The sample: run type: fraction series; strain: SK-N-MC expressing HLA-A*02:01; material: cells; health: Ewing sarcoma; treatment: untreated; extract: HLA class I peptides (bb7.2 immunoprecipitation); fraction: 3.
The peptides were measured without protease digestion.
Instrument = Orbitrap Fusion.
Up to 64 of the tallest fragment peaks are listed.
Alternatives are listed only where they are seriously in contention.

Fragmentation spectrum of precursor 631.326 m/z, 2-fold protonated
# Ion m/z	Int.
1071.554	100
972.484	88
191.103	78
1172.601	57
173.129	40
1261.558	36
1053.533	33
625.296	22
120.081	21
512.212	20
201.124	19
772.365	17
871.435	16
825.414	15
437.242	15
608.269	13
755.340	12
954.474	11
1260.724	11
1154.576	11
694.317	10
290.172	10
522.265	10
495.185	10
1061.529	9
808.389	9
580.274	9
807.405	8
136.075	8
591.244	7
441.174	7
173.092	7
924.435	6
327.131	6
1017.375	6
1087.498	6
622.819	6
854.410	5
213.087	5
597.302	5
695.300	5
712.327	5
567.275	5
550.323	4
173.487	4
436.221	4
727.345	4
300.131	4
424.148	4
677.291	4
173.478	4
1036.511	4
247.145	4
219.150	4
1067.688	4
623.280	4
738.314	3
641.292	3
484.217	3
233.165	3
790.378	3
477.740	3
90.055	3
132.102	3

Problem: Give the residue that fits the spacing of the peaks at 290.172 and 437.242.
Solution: That is a gap of 147.070, so it matches phenylalanine (F) (residue mass 147.068).

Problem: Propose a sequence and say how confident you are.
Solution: SLPDNNALFVTA
Probability correct: 99%

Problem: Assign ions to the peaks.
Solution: 90.055 is y1 +A; 191.103 is y2 +T; 290.172 is y3 +V; 437.242 is y4 +F; 550.323 is y5 +L; 1061.529 is y10; 201.124 is b2 +SL; 641.292 is b6; 712.327 is b7 +A; 825.414 is b8 +L; 972.484 is b9 +F; 1071.554 is b10 +V; 1172.601 is b11 +T; 173.092 is y2-H2O; 623.280 is b6-H2O; 694.317 is b7-H2O; 695.300 is b7-NH3; 807.405 is b8-H2O; 808.389 is b8-NH3; 954.474 is b9-H2O; 1053.533 is b10-H2O; 1154.576 is b11-H2O; 173.129 is a2; 622.819 is parent-NH3^2+; 213.087 is int PD; 219.150 is int FV-CO; 247.145 is int FV; 300.131 is int NNA; 327.131 is int PDN; 441.174 is int PDNN; 512.212 is int PDNNA; 625.296 is int PDNNAL; 120.081 is imm. F

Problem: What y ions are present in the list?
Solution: y1, y2, y3, y4, y5 and y10.

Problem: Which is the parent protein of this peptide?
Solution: Diphosphoinositol polyphosphate phosphohydrolase 2 (NUDT4, Q9NZJ9), residues 158 to 169; it is shared, with other genes numbering 1.

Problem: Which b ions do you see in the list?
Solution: b2, b6, b7, b8, b9, b10 and b11.

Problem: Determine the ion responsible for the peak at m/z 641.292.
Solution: The peak at m/z 641.292 is the ion b6, which here means the first 6 residues (SLPDNN), charge 1+.